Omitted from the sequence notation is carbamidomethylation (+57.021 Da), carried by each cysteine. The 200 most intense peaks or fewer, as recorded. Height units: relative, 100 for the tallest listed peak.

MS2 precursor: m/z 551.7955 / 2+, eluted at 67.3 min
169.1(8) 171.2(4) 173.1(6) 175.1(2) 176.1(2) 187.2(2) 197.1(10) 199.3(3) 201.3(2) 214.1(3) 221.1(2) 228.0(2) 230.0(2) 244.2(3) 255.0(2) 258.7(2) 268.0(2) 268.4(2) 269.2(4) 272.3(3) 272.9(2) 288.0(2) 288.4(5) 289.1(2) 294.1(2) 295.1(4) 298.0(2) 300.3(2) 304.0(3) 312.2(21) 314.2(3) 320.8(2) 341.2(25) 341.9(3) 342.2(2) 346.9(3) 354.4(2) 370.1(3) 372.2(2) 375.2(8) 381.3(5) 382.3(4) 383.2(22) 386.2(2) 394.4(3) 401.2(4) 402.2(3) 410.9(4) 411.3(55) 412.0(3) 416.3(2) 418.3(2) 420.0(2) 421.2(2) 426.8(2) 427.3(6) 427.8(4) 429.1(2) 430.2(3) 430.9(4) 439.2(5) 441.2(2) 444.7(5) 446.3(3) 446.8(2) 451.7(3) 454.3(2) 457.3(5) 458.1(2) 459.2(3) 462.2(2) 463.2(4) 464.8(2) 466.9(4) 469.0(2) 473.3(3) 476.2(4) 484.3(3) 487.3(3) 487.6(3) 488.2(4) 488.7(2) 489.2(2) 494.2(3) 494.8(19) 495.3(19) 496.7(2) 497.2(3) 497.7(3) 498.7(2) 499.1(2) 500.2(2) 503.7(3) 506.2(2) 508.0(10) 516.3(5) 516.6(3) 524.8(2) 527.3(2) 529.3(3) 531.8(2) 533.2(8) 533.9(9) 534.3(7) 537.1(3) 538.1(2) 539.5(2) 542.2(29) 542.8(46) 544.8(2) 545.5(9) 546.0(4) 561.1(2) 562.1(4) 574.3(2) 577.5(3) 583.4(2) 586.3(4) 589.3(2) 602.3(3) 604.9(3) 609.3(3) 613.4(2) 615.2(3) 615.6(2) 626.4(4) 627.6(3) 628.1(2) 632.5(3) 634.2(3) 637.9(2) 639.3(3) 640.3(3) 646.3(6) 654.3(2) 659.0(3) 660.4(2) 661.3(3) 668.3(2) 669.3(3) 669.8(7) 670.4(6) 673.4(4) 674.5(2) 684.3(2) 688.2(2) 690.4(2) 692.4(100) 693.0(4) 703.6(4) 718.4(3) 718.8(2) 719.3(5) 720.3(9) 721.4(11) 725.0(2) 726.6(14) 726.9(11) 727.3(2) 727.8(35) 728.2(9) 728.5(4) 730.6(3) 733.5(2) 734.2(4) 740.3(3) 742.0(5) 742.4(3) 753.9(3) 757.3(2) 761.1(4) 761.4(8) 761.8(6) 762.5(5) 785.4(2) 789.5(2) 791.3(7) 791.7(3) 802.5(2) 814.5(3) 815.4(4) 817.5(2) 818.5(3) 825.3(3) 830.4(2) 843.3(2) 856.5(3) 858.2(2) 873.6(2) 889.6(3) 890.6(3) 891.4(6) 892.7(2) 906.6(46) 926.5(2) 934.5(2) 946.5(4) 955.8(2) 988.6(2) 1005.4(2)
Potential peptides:
#1 PVDVPGYSLR | 99%
Modifications: none
Elemental formula: C50H79N13O15
Precursor mass error: -4.9 ppm
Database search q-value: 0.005
Observed mass: 1101.576 Da
Fragment assignments:
y1 +R 175.1
y3 +SL 375.2
y6 +PGY 692.4
y8 +DV 906.6
b2 +PV 197.1
b3 +D 312.2
b4 +V 411.3
b7 +PGY 728.2
b8 +S 815.4
a2 169.1
a4 383.2
parent-H2O 2+ 542.8

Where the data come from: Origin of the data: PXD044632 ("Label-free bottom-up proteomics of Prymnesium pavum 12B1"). The sample derives from Prymnesium parvum. Enzymatic digestion was performed using trypsin. Which instrument and fragmentation? Orbitrap Fusion and CID. Expect fragment mass errors of up to 0.5 m/z.